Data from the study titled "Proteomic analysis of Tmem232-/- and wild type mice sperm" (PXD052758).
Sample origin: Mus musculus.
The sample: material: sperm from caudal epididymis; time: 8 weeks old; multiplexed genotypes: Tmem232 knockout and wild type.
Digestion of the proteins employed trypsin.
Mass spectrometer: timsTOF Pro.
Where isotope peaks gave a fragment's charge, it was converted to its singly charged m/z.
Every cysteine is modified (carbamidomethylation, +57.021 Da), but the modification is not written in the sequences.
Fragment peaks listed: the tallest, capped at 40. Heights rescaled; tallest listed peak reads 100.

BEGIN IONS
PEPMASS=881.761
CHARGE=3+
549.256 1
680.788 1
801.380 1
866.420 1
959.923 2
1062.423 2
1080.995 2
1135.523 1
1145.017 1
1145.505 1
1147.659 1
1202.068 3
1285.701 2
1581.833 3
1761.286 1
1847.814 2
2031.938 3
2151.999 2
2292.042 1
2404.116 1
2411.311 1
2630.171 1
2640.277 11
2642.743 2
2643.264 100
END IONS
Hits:
1. AAVLQELATHLHPAEPDEGDSDATR (prob. 90%)
Modified residues: none | Elemental formula: C111H175N33O42 | Monoisotopic mass: 2642.2572 Da | Explained intensity: 80% | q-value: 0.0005 | Species: Mus musculus | Observed mass: 2642.261 Da | Order not shown by the fragments: A1-V3, T9-L11, H12-E15, P16-D20, S21-R25
Assigned peaks: 549.256 = y5 | 801.380 = y22+++ | 959.923 = y18++ | 1062.423 = y10 | 1080.995 = y20++ | 1145.017 = y21++ | 1147.659 = b11 | 1581.833 = b15 | 1847.814 = y17 | 2031.938 = y19 | 2643.264 = parent